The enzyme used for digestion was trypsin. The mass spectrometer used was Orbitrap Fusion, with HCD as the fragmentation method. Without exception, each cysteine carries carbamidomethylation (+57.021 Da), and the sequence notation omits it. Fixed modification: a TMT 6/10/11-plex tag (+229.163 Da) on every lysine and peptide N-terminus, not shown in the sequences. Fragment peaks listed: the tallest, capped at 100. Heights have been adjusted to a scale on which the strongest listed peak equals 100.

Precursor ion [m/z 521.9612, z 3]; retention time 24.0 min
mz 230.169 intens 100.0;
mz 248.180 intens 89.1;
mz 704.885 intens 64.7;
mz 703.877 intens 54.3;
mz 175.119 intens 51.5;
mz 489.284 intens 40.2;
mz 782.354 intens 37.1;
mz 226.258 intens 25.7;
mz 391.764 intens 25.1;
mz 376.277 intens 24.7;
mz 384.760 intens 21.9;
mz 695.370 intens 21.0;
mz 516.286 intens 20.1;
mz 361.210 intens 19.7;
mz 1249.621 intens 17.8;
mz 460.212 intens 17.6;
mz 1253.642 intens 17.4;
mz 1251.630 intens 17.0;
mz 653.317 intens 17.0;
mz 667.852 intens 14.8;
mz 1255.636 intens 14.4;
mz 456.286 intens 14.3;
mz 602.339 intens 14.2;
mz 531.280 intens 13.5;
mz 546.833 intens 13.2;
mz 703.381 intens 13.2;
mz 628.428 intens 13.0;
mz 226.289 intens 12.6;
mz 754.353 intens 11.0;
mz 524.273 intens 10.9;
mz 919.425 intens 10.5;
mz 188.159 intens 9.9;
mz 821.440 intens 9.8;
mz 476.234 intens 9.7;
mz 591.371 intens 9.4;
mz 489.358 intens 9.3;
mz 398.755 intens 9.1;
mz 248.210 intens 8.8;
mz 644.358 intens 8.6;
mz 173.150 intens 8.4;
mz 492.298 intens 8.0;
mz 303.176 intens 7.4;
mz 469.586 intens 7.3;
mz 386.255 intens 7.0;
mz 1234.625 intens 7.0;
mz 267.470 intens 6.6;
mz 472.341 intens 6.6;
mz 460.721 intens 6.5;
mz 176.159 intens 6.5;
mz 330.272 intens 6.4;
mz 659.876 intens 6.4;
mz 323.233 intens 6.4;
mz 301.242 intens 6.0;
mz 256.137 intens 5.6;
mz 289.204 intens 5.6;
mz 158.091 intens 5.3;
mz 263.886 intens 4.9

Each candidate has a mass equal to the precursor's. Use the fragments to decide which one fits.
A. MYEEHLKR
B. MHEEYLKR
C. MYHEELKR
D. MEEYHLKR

Answer: A
b and y ions that find a matching peak: 11 for A, 7 for B, 8 for C and 9 for D.

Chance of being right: 0.99
Peak assignments:
* 158.091 = y_1-NH3+
* 175.119 = y_1+
* 230.169 = tag ion
* 323.233 = y_3++
* 361.210 = b_1+
* 391.764 = y_4++
* 456.286 = y_5++
* 460.212 = b_5++
* 516.286 = parent-NH3+++
* 524.273 = b_2+
* 602.339 = y_7++
* 628.428 = y_3-NH3+
* 653.317 = b_3+
* 782.354 = b_4+
* 919.425 = b_5+